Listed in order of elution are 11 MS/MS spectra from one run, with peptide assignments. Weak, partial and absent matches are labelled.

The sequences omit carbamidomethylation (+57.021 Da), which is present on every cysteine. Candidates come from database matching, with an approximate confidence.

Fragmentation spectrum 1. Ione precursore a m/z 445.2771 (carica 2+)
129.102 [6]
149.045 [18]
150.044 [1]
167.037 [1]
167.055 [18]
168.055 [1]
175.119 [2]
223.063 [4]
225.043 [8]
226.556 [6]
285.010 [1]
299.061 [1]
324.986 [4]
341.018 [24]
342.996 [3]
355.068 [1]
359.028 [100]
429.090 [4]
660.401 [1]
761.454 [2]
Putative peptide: KTGLSQKK (0.90)
Bond coverage: 2 of 7 | Neutral mass: 888.540 Da
Fragment assignments: y6 = 660.401, y7 +T = 761.454, y1-18 = 129.102

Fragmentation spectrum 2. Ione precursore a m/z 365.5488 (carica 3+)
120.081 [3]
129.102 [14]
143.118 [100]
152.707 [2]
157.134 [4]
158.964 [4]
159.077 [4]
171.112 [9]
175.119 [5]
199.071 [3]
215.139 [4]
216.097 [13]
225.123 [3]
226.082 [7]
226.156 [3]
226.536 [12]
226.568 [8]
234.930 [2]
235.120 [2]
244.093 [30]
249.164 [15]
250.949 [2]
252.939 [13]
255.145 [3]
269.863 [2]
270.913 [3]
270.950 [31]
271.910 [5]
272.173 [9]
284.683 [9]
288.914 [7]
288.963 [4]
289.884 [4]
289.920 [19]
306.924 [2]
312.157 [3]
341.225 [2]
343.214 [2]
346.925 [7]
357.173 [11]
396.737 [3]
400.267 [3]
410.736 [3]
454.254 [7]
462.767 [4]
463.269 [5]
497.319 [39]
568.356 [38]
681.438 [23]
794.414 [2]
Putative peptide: GINEIAPKPR (0.99)
Bond coverage: 7 of 9 | Neutral mass: 1093.625 Da
Fragment assignments: y1 +R = 175.119, y2 +P = 272.173, y3 +K = 400.267, y4 +P = 497.319, y4^2+ = 249.164, y5 +A = 568.356, y5^2+ = 284.683, y6 +I = 681.438, y6^2+ = 341.225, y8^2+ +NE = 462.767, b2 +GI = 171.112, y2-17 = 255.145, y7-18^2+ = 396.737, y8-17^2+ = 454.254, a2 = 143.118, internal-NE-28 = 216.097, internal-NE-18 = 226.082, internal-PK = 226.156, internal-NE = 244.093, y8^2+ M+1 = 463.269

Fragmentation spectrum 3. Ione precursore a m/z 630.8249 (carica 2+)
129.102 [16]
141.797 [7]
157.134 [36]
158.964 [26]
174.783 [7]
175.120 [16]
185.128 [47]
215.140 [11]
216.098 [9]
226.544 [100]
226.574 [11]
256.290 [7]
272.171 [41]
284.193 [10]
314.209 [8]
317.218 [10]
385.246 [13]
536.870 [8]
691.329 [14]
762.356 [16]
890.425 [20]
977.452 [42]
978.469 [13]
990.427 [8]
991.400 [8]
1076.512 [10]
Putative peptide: ALVSGAATEENAK (0.90)
Bond coverage: 5 of 12 | Neutral mass: 1259.635 Da
Fragment assignments: y6 = 691.329, y7 +A = 762.356, y9 +GA = 890.425, y10 +S = 977.452, y11 +V = 1076.512, b2 +AL = 185.128, b3 +V = 284.193, y1-18 = 129.102, a2 = 157.134, internal-SGA = 216.098

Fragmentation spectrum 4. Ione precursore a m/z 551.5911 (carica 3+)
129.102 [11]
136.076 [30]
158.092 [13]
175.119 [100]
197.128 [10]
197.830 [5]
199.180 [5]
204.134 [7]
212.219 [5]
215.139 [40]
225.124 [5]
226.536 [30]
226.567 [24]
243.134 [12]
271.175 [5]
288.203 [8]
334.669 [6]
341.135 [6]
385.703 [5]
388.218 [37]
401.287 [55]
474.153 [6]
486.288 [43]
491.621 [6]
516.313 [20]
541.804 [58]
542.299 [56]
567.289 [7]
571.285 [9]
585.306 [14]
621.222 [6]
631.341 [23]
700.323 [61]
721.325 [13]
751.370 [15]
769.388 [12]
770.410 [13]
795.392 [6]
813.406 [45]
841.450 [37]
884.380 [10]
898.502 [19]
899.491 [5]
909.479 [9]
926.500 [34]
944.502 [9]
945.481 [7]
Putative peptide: LGRDEPTYSMDPSGK (0.90)
Bond coverage: 6 of 14 | Neutral mass: 1651.751 Da
Fragment assignments: y2 +GK = 204.134, y4 +PS = 388.218, y7 +SMD = 721.325, y8 +Y = 884.380, b5 = 571.285, b6^2+ +P = 334.669, b7 +T = 769.388, y1-18 = 129.102, b7-18 = 751.370, immonium Y = 136.076

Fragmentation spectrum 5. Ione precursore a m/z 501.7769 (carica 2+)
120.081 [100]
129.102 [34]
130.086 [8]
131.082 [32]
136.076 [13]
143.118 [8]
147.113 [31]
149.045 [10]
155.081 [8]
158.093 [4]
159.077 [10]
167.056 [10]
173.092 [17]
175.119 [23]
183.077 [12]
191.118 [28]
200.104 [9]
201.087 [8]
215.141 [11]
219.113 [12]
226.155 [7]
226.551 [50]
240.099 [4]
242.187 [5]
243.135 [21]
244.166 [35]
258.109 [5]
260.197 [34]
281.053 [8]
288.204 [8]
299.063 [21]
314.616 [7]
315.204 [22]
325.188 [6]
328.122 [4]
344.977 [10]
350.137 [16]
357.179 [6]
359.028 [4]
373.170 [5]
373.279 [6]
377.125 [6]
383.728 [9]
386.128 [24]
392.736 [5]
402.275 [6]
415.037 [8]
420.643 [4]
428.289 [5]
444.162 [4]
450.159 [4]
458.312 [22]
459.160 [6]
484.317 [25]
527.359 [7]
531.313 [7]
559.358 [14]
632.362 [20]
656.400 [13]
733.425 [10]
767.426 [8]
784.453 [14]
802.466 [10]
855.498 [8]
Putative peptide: EAGLTEAALK (0.99)
Bond coverage: 7 of 9 | Neutral mass: 1001.539 Da
Fragment assignments: y1 +K = 147.113, y2 +L = 260.197, y4 +AA = 402.275, y5 +E = 531.313, y6 +T = 632.362, y8 +GL = 802.466, b2 +EA = 201.087, b3 +G = 258.109, y1-18 = 129.102, y1-17 = 130.086, y2-18 = 242.187, y8-18 = 784.453, y8-18^2+ = 392.736, y9-18 = 855.498, b2-18 = 183.077, b3-18 = 240.099, a2 = 173.092, internal-TEAA = 373.170

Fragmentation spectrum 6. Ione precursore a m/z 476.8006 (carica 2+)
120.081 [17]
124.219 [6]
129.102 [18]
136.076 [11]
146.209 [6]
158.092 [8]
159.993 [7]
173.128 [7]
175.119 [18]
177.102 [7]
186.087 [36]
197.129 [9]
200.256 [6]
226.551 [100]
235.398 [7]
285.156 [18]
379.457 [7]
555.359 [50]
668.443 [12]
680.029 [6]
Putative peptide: ANVLPVLAR (0.99)
Bond coverage: 4 of 8 | Neutral mass: 951.587 Da
Fragment assignments: y1 +R = 175.119, y5 = 555.359, y6 +L = 668.443, b2 +AN = 186.087, b3 +V = 285.156, a2 = 158.092

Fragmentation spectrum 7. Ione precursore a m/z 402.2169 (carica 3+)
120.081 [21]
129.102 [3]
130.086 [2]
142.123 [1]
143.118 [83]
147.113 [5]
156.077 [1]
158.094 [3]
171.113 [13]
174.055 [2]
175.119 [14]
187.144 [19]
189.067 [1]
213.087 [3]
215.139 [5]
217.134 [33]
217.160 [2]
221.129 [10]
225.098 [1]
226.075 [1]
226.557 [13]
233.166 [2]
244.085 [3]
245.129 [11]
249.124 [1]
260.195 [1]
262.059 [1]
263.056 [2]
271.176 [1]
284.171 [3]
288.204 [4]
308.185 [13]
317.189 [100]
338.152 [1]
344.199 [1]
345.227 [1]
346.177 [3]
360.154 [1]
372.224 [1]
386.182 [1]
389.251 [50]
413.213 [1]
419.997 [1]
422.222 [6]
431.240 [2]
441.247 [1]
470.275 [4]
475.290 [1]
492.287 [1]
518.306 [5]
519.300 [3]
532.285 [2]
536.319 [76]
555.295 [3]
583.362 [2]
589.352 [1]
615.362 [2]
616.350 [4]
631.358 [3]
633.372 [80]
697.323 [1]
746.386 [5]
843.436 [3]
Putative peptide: TLFPDVTFHK (0.90)
Bond coverage: 8 of 9 | Neutral mass: 1203.629 Da
Fragment assignments: y1 +K = 147.113, y2 +H = 284.171, y3 +F = 431.240, y4 +T = 532.285, y5 +V = 631.358, y6 +D = 746.386, y7 +P = 843.436, y7^2+ = 422.222, b2 +TL = 215.139, y1-18 = 129.102, y1-17 = 130.086, y7-18^2+ = 413.213, b3-18 = 344.199, b4-18 = 441.247, a2 = 187.144, immonium F = 120.081

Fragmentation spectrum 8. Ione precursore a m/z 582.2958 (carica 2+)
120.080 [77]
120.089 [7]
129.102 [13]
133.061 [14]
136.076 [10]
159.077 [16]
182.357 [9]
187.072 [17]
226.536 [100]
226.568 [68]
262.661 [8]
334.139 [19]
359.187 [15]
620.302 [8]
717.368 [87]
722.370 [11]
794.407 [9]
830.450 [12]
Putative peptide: DAFLPFSGGPR (0.90)
Bond coverage: 3 of 10 | Neutral mass: 1162.577 Da
Fragment assignments: y7 = 717.368, y7^2+ = 359.187, y8 +L = 830.450, b2 +DA = 187.072, b3 +F = 334.139, a2 = 159.077, immonium F = 120.080

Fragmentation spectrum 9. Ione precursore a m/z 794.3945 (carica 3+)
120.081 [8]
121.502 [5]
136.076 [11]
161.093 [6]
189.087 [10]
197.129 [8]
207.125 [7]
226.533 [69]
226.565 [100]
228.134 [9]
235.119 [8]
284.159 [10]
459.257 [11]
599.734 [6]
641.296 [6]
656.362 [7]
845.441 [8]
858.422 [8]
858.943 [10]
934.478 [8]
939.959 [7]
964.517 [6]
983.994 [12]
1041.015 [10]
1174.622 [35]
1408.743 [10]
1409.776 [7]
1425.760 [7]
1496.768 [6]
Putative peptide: STLNSYGYSPHPLAQYLGWAR (0.90)
Bond coverage: 7 of 20 | Neutral mass: 2380.162 Da
Fragment assignments: y8 = 964.517, y10 +PL = 1174.622, y11^2+ +H = 656.362, y12 +P = 1408.743, y15^2+ +GYS = 858.422, y16^2+ +Y = 939.959, b2 +ST = 189.087, b3-18 = 284.159, a2 = 161.093, immonium Y = 136.076

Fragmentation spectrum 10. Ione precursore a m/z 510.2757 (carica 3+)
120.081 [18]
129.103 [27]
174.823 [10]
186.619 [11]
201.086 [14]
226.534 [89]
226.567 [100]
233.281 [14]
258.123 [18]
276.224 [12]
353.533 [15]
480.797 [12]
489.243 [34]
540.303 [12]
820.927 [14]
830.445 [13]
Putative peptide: AWEAIKDLLGGAER (0.60)
Neutral mass: 1527.805 Da
Fragment assignments: y5 = 489.243, y8 +DLL = 830.445, b2 +AW = 258.123, b10-18^2+ = 540.303

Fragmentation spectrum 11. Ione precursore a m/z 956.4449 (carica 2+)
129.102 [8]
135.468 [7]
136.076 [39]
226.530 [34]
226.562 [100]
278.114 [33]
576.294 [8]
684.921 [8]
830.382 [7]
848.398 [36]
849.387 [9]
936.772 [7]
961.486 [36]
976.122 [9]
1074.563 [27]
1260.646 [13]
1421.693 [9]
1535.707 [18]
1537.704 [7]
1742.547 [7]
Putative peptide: YNVDCWLINTGWTGGR (0.90)
Bond coverage: 7 of 15 | Neutral mass: 1910.875 Da
Fragment assignments: y5 = 576.294, y8 +NTG = 848.398, y9 +I = 961.486, y10 +L = 1074.563, y11 +W = 1260.646, y13 +DC = 1535.707, b2 +YN = 278.114, y8-18 = 830.382, immonium Y = 136.076

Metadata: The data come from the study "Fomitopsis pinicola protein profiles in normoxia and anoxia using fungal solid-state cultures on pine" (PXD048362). Sample origin: Fomitopsis pinicola. Digestion: trypsin. MS instrument: Orbitrap Exploris 480.